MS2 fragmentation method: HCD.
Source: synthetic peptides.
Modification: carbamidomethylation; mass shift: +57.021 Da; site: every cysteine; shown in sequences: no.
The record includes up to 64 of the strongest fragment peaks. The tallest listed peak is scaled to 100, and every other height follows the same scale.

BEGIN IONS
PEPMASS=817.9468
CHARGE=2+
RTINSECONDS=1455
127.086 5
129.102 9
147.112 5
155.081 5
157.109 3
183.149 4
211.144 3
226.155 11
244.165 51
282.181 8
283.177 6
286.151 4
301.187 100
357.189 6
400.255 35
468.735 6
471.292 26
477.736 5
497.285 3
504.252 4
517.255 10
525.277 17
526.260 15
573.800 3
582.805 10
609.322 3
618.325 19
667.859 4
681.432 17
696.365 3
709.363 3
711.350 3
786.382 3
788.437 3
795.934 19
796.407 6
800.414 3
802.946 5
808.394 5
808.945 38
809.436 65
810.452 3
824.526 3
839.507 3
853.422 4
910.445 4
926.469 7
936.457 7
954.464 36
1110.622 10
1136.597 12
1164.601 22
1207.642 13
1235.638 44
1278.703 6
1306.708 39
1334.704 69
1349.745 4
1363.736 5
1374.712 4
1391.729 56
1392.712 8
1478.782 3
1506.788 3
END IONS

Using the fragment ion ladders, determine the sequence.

The precursor at m/z 817.9468, charge 2+, has a neutral mass of 1633.879 Da.

The y-ion series, read from the C-terminus, with a start of 19.018 (water plus a proton):
y1 147.112: +128.094 = K
y2 244.165: +97.053 = P
y3 301.187: +57.022 = G
y4 400.255: +99.068 = V
y5 471.292: +71.037 = A
y7 681.432: +210.140 = a gap that could be L/I + P
y9 839.507: +158.075 = a gap that could be A + S, or G + T
y(n) 1110.622: +271.115 = a gap that could be D + R
y(n) 1278.703: +168.081 = a gap that could be A + P
y(n) 1349.745: +71.042 = A
y(n) 1478.782: +129.037 = E
MH+ exceeds the last y ion by 156.10, corresponding to R

b series read N-terminus first; origin at a proton (1.007):
b2 286.151: +285.144 = a gap that could be E + R, or V + W
b3 357.189: +71.038 = A
b5 525.277: +168.088 = a gap that could be A + P
b7 709.363: +184.086 = a gap that could be P + S
b9 853.422: +144.059 = a gap that could be G + S
b10 954.464: +101.042 = T
b12 1164.601: +210.137 = a gap that could be L/I + P
b13 1235.638: +71.037 = A
b14 1334.704: +99.066 = V
b15 1391.729: +57.025 = G
Remainder from the last b ion to MH+ minus water: 225.15 = a gap that could be K + P

Between the cleavages of b 709.363 and y 839.507, by the precursor mass: 87.02 = S
Between the cleavages of b 853.422 and y 839.507, by the precursor mass: 57.04 = G

From these steps alone: REA{168.088}{184.086}SGT{210.137}AVGPK.

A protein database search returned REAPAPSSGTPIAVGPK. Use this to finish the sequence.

PA accounts for the 168.088 gap (calc. 168.090).
PS accounts for the 184.086 gap (calc. 184.085).
PI accounts for the 210.137 gap (calc. 210.137).
Peptide mass: 1633.879 Da (calculated).

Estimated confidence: firm
Marked peaks: 147.112 = y(1) +K, 244.165 = y(2) +P, 301.187 = y(3) +G, 400.255 = y(4) +V, 471.292 = y(5) +A, 681.432 = y(7) +PI, 839.507 = y(9) +GT, 1110.622 = y(12) +PSS, 1278.703 = y(14) +PA, 1349.745 = y(15) +A, 1478.782 = y(16) +E, 286.151 = b(2) +RE, 357.189 = b(3) +A, 525.277 = b(5) +PA, 709.363 = b(7) +PS, 853.422 = b(9) +SG, 954.464 = b(10) +T, 477.736 = b(10)(2+), 526.260 = b(11)(2+) +P, 1164.601 = b(12) +I, 582.805 = b(12)(2+), 1235.638 = b(13) +A, 618.325 = b(13)(2+), 1334.704 = b(14) +V, 667.859 = b(14)(2+), 1391.729 = b(15) +G, 696.365 = b(15)(2+), 129.102 = y(1)-H2O, 226.155 = y(2)-H2O, 283.177 = y(3)-H2O, 936.457 = b(10)-H2O, 468.735 = b(10)-H2O(2+), 517.255 = b(11)-H2O(2+), 573.800 = b(12)-H2O(2+), 609.322 = b(13)-H2O(2+), 1374.712 = b(15)-NH3, 497.285 = a(5), 926.469 = a(10), 1207.642 = a(13), 1306.708 = a(14), 1363.736 = a(15), 808.945 = parent-H2O(2+), 809.436 = parent-NH3(2+), 127.086 = internal GP-CO, 155.081 = internal GP, 183.149 = internal PI-CO, 211.144 = internal PI, 282.181 = internal PIA